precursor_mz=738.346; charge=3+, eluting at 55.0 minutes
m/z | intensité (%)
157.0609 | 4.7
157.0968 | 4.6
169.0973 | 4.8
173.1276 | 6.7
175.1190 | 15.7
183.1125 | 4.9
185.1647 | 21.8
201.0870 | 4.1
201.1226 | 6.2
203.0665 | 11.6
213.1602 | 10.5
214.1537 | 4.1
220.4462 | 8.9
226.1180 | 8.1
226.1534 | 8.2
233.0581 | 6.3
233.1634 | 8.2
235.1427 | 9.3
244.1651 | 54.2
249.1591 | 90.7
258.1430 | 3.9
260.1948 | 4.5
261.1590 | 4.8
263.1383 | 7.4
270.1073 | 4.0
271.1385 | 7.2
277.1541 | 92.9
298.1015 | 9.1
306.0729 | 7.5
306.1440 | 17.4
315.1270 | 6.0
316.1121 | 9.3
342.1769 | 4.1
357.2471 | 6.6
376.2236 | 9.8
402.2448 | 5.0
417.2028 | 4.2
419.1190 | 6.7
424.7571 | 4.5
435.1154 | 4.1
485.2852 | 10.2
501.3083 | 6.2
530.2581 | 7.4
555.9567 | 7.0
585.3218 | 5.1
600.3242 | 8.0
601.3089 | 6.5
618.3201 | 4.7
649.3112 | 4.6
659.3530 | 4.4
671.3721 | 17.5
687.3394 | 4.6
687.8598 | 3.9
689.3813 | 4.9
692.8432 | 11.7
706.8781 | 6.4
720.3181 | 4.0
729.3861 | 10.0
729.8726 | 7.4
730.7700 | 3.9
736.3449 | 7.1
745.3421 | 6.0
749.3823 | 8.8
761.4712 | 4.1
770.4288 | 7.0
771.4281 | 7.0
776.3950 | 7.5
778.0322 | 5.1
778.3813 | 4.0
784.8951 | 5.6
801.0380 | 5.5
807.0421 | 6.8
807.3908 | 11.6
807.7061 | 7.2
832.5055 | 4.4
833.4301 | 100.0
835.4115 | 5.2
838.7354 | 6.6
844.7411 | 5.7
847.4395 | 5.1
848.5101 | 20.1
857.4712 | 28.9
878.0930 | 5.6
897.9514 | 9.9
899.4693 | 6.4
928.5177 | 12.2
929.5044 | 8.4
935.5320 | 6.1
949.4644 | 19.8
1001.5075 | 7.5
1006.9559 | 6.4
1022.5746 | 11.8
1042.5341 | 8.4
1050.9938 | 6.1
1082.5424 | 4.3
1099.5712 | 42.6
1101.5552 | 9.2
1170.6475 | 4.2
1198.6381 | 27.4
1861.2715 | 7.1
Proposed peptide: (+42.01)-ASDCEPALNQAEGRNPTLER (0.90)
Modifications: acetylation on the N-terminus
Backbone bonds with an ion: 9 of 19
Order not shown by the fragments: A1-S2, N9-R14, N15-E19
Interpreted peaks: 175.1190 = y1, 201.0870 = b2, 298.1015 = b3-H2O, 316.1121 = b3, 419.1190 = b4, 692.8432 = y12++, 729.3861 = y6, 749.3823 = y13++, 776.3950 = y14-NH3++, 784.8951 = y14++, 833.4301 = y15++, 897.9514 = y16++, 949.4644 = y17++, 1006.9559 = y18++
Likely interfering peptide: IYVGNASVAQDIPK/2 at m/z 737.90, with 244.1651 = y2, 277.1541 = b2, 357.2471 = y3, 618.3201 = b6, 671.3721 = y6, 857.4712 = y8, 1099.5712 = y11, 1198.6381 = y12

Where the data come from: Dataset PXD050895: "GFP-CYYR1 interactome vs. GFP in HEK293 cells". Origin (species): Homo sapiens. The protease here was trypsin. MS instrument: Q Exactive HF-X | fragmentation: HCD.